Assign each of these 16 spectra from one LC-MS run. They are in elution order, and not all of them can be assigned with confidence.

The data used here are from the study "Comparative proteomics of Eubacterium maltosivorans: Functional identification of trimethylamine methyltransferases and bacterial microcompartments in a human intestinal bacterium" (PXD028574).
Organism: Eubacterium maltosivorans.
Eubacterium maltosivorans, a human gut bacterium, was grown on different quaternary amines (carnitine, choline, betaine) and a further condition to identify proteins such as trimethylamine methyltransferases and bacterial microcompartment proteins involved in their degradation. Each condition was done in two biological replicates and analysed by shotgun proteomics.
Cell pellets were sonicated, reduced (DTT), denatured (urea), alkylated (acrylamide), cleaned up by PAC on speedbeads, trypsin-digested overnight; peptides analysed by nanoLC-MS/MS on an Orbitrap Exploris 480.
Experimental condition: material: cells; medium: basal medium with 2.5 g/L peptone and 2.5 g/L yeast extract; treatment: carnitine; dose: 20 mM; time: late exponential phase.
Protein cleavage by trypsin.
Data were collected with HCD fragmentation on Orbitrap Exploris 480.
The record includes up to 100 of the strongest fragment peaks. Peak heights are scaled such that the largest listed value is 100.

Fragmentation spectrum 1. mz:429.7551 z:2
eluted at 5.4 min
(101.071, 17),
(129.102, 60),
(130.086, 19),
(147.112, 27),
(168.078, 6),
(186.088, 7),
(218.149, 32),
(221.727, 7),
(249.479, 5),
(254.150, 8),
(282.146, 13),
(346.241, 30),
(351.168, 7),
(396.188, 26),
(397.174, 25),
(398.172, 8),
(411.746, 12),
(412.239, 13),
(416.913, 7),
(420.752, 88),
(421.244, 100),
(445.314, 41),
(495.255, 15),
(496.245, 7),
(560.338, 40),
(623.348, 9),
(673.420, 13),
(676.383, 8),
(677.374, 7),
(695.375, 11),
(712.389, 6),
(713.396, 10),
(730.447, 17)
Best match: QGLDVKAK
Conf.: 99%
Alternative assignments: none close
Modifications: none; Formula: C37H67N11O12; Measured neutral mass: 857.496 Da
What each peak is: {"prec-NH3++": 421.244, "prec-H2O++": 420.752, "y1-H2O": 129.102, "y4": 445.314, "y5": 560.338, "y2": 218.149, "y3": 346.241, "y1": 147.112, "b4-H2O": 396.188, "b4-NH3": 397.174, "y1-NH3": 130.086, "y7": 730.447, "a1": 101.071, "b5-H2O": 495.255, "b3-NH3": 282.146, "y6": 673.420, "b7-NH3": 695.375, "b6-H2O": 623.348, "b5-NH3": 496.245, "b2": 186.088, "b2-H2O": 168.078, "b7": 712.389}

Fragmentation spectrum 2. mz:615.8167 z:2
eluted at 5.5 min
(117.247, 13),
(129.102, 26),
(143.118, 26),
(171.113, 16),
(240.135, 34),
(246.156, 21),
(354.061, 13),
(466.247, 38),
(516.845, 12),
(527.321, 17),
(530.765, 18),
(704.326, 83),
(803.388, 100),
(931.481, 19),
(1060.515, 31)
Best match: AVEKVEAEEAR
Conf.: 99%
Alternative assignments: none close
Modifications: none; Formula: C51H87N15O20; Measured neutral mass: 1229.619 Da
What each peak is: {"y7": 803.388, "y6": 704.326, "y8++": 466.247, "y9": 1060.515, "a2": 143.118, "y2": 246.156, "y8": 931.481, "y9++": 530.765, "b5": 527.321, "b2": 171.113}

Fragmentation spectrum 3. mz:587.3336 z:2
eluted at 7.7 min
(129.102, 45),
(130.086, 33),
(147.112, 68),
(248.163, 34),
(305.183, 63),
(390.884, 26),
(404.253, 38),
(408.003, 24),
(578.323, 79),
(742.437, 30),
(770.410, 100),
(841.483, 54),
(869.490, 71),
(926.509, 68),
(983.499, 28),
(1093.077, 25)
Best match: IRDNASLVGTK
Conf.: 90%
Alternative assignments: none close
Modifications: none; Formula: C49H88N16O17; Measured neutral mass: 1172.653 Da
What each peak is: {"b7": 770.410, "prec-H2O++": 578.323, "b8": 869.490, "y1": 147.112, "b9": 926.509, "y3": 305.183, "y1-H2O": 129.102, "y4": 404.253, "y2": 248.163, "y1-NH3": 130.086}

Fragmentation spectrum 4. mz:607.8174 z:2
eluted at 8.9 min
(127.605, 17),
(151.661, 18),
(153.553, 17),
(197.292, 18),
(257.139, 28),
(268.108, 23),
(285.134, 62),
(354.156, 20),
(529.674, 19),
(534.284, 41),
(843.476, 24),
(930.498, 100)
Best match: FHSVTNGVTPR
Conf.: 90%
Alternative assignments: none close
Modifications: none; Formula: C53H83N17O16; Measured neutral mass: 1213.620 Da
What each peak is: {"y9": 930.498, "b2": 285.134, "y10++": 534.284, "a2": 257.139, "y8": 843.476, "b3-H2O": 354.156}

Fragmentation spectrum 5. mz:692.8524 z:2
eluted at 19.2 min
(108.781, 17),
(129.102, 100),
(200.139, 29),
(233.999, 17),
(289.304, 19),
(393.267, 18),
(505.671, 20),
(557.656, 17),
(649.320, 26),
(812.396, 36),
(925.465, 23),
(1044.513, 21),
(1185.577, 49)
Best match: AKEMLYACTNIK
Conf.: 90%
Alternative assignments: none close
Modifications: none; Formula: C60H101N15O18S2; Measured neutral mass: 1383.690 Da
What each peak is: {"y1-H2O": 129.102, "y10": 1185.577, "y7": 812.396, "b2": 200.139, "y8": 925.465}

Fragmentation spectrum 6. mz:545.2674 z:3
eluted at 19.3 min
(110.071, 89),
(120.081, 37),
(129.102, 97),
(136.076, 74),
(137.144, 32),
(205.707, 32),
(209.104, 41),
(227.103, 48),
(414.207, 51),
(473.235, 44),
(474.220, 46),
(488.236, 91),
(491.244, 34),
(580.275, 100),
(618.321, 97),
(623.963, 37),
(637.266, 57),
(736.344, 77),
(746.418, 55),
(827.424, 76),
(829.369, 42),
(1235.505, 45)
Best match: RMDAYVAPEIPEDK
Conf.: 90%
Alternative assignments: none close
Modifications: none; Formula: C71H112N18O24S; Measured neutral mass: 1632.780 Da
What each peak is: {"y1-H2O": 129.102, "y4": 488.236, "b6": 736.344, "y7": 827.424, "imm Y": 136.076, "b5": 637.266, "y7++": 414.207, "b4": 474.220}

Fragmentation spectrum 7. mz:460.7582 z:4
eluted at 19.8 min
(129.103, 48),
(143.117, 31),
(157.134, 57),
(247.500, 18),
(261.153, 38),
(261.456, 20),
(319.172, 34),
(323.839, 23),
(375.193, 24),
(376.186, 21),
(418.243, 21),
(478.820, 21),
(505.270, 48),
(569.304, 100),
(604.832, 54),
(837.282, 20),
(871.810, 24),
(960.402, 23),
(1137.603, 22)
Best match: ILYRHPEVEVVSVGSR
Conf.: 90%
Alternative assignments: none close
Modifications: none; Formula: C82H134N24O24; Measured neutral mass: 1839.004 Da
What each peak is: {"b9++": 569.304, "y5": 505.270, "y3": 319.172, "b9": 1137.603, "y4": 418.243}

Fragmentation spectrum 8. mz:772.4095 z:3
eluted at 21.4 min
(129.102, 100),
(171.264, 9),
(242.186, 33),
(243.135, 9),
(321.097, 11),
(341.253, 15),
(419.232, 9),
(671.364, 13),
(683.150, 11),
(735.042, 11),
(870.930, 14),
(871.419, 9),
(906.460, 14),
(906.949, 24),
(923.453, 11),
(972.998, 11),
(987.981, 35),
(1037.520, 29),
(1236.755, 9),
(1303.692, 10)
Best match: LKVYAGNEHPHAAQKPEALEI
Conf.: 90%
Alternative assignments: none close
Modifications: none; Formula: C104H163N29O31; Measured neutral mass: 2314.207 Da
What each peak is: {"y18++": 987.981, "b2": 242.186, "y19++": 1037.520, "b3": 341.253, "y17++": 906.460, "y16++": 870.930, "y6": 671.364, "y12": 1303.692, "y2-H2O": 243.135}

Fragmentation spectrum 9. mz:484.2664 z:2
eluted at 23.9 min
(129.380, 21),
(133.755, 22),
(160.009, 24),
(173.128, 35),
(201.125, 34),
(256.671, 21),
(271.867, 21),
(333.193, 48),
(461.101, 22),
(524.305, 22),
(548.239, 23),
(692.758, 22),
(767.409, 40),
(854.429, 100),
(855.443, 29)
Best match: LSGTYLWK
Conf.: 90%
Alternative assignments: none close
Modifications: none; Formula: C47H70N10O12; Measured neutral mass: 966.518 Da
What each peak is: {"y7": 854.429, "y2": 333.193, "y6": 767.409, "a2": 173.128, "b2": 201.125}

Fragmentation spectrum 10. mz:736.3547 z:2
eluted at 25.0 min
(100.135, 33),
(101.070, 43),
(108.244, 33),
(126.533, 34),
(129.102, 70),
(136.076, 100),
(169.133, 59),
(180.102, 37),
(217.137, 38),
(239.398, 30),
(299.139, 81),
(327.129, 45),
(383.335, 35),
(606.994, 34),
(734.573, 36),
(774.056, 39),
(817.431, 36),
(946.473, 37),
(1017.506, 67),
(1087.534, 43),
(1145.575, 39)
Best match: YYQAEEVEEALK
Conf.: 90%
Alternative assignments: none close
Modifications: none; Formula: C66H98N14O24; Measured neutral mass: 1470.695 Da
What each peak is: {"imm Y": 136.076, "a2": 299.139, "y1-H2O": 129.102, "y9": 1017.506, "b2": 327.129, "imm Q": 101.070, "y10": 1145.575, "y8": 946.473, "y7": 817.431}

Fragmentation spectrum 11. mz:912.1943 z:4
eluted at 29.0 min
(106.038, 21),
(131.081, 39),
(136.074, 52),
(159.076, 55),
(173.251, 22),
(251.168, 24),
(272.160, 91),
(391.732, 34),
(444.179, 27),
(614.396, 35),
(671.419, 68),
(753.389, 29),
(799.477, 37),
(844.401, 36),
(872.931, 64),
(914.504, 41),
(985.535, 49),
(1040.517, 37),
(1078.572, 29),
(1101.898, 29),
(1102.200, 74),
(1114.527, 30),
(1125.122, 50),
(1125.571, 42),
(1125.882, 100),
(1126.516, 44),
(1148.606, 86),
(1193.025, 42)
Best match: SALANAENNHNM[+15.9949]DPEKLYIDQIYADQGPTLKR
Conf.: 90%
Alternative assignments: none close
Modifications: oxidation on M12; Formula: C156H245N45O54S; Measured neutral mass: 3644.748 Da
What each peak is: {"b3": 272.160, "y10": 1148.606, "y6": 671.419, "b2": 159.076, "imm Y": 136.074, "y9": 985.535, "y8": 914.504, "a2": 131.081, "y7": 799.477, "y29++++": 844.401, "y5": 614.396, "y7-NH3++": 391.732}

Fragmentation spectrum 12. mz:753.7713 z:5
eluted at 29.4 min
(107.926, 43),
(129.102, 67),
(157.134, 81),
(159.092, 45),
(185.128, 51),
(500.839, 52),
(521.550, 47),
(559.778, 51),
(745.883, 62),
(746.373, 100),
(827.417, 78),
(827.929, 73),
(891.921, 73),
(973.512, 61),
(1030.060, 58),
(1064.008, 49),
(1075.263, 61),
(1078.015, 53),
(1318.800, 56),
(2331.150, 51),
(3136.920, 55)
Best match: ALEMKPLETQENQVANWEYATTVPVKDDRM[+15.9949]NK
Conf.: 60%
Alternative assignments: none of these - 40%
Measured neutral mass: 3763.820 Da
What each peak is: {"a2": 157.134, "y14++": 827.417, "y15++": 891.921, "y1-H2O": 129.102, "y13++": 745.883, "b2": 185.128, "y9++": 559.778, "imm W": 159.092}

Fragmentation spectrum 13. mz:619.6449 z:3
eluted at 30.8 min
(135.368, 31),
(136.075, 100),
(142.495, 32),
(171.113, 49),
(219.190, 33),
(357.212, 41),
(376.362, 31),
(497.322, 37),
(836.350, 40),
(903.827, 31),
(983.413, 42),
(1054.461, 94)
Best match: VAYIATAIAFDDGMKDR
Conf.: 90%
Alternative assignments: none close
Modifications: none; Formula: C82H129N21O26S; Measured neutral mass: 1855.913 Da
What each peak is: {"imm Y": 136.075, "y9": 1054.461, "b2": 171.113, "y8": 983.413, "internal-IATA": 357.212, "y7": 836.350}

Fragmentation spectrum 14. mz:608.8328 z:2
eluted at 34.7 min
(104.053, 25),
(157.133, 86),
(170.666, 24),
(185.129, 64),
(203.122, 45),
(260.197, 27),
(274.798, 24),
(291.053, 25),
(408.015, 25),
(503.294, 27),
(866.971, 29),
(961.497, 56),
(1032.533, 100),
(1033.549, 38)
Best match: AIADELTGWIK
Conf.: 90%
Alternative assignments: none close
Modifications: none; Formula: C56H89N13O17; Measured neutral mass: 1215.651 Da
What each peak is: {"y9": 1032.533, "a2": 157.133, "b2": 185.129, "y8": 961.497, "y4": 503.294, "y2": 260.197}

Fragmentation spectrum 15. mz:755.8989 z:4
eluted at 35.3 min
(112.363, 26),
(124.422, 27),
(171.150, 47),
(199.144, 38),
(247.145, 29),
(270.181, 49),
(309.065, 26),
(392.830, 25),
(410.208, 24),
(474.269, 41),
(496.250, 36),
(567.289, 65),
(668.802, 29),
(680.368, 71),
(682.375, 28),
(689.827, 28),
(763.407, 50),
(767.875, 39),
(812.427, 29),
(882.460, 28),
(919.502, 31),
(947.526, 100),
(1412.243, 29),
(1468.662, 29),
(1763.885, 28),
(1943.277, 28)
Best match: VVALSGGYTREESNALLAQNPGLIASFSR
Conf.: 90%
Alternative assignments: none close
Modifications: none; Formula: C132H214N38O43; Measured neutral mass: 3019.566 Da
What each peak is: {"y9": 947.526, "y6": 680.368, "y5": 567.289, "b3": 270.181, "a2": 171.150, "y9++": 474.269, "b15++": 767.875, "b2": 199.144, "y4": 496.250}

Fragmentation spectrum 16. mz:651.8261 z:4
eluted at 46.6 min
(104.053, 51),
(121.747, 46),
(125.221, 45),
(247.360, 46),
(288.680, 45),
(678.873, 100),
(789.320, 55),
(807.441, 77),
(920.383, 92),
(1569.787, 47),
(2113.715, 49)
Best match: AEEKSEDMAGSIEAVVDKLEGQLR
Conf.: 60%
Alternative assignments: none of these - 40%
Measured neutral mass: 2603.275 Da
What each peak is: {"y12++": 678.873, "b8": 920.383, "y15++": 807.441, "b7": 789.320, "imm M": 104.053}